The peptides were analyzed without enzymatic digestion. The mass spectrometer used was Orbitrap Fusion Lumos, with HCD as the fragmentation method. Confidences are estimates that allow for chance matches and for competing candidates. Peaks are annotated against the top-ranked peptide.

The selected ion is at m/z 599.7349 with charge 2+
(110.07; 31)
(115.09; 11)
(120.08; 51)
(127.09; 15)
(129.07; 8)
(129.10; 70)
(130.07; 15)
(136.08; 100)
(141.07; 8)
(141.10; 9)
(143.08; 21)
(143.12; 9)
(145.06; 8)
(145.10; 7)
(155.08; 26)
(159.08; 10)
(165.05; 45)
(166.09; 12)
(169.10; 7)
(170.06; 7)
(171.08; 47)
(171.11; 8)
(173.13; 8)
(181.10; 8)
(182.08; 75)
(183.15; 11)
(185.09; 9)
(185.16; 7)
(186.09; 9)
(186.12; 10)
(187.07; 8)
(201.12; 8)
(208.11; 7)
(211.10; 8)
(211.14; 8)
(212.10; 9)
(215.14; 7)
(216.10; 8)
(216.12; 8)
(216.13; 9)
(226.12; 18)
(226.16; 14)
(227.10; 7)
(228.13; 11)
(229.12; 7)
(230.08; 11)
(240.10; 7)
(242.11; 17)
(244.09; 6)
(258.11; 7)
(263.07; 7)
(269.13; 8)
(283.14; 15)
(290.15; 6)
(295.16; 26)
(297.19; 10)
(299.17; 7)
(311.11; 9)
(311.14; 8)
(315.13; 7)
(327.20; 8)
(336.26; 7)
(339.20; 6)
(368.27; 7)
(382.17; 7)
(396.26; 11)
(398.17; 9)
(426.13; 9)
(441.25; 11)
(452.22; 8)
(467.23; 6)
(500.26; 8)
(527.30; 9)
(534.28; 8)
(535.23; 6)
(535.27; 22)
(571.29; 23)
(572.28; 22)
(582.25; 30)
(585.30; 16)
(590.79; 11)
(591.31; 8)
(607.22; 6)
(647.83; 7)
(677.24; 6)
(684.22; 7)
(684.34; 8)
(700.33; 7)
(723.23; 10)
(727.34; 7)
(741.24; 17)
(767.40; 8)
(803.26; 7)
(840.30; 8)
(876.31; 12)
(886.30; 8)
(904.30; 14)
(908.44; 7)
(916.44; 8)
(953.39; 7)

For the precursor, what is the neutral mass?
1197.455 Da, from (m/z − 1.00728) × 2.

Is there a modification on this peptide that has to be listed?
Yes, this peptide carries oxidation on M2.

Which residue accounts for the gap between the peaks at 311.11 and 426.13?
gap=115.02; residue=aspartate (D); residue mass=115.03

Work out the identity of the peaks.
  136.08 immonium Y
  182.08 y_1
  295.16 y_2
  741.24 b_6
  904.30 b_7
  876.31 a_7
  723.23 b_6-H2O
  426.13 b_3
  311.11 b_2
  886.30 b_7-H2O
  840.30 b_7-CH4SO
  953.39 b_8-CH4SO
  684.22 b_5
  677.24 b_6-CH4SO

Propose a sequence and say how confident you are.
YM(+15.99)DEEGYLY
Match probability: 0.99

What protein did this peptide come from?
Acyl-CoA synthetase short-chain family member 3, mitochondrial (ACSS3, Q9H6R3), residues 542 to 550.